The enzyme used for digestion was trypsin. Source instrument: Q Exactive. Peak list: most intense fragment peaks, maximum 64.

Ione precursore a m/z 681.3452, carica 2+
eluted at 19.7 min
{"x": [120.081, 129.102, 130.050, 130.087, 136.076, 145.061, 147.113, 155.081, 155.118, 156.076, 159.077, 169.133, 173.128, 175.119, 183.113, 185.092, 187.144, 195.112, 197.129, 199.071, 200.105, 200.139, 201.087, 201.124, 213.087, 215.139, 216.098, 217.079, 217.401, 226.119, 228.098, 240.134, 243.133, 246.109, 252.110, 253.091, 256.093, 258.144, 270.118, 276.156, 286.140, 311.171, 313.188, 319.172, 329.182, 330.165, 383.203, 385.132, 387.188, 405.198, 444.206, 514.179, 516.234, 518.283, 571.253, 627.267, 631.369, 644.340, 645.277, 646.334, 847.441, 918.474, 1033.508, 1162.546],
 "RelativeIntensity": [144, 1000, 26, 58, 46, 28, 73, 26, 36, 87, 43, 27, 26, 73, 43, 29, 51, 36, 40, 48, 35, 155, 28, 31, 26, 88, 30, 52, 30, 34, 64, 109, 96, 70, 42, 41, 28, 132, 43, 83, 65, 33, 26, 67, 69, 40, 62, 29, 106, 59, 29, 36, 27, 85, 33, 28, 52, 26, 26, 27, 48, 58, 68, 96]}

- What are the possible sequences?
  AKEDASELLEEK - 0.99

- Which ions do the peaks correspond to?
  129.102 y1-H2O+ | 130.087 y1-NH3+ | 147.113 y1+ | 183.113 b2-NH3+ | 200.139 b2+ | 258.144 y2-H2O+ | 276.156 y2+ | 311.171 b3-H2O+ | 329.182 b3+ | 330.165 int. SEL | 387.188 y3-H2O+ | 405.198 y3+ | 444.206 b4+ | 518.283 y4+ | 631.369 y5+ | 847.441 y7+ | 918.474 y8+ | 1033.508 y9+ | 1162.546 y10+

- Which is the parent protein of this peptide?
  Serine--tRNA ligase, cytoplasmic (AA0117_g4005, A0A177DJ27, Alternaria alternata), residues 69 to 80.

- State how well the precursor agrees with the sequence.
  The calculated m/z comes out at 681.3434, for an error of +2.7 ppm.

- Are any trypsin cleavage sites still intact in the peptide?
  It contains 1, located after K2.

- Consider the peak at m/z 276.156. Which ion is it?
  The identity of the m/z 276.156 peak is y2+: the last 2 residues (EK), charge 1+.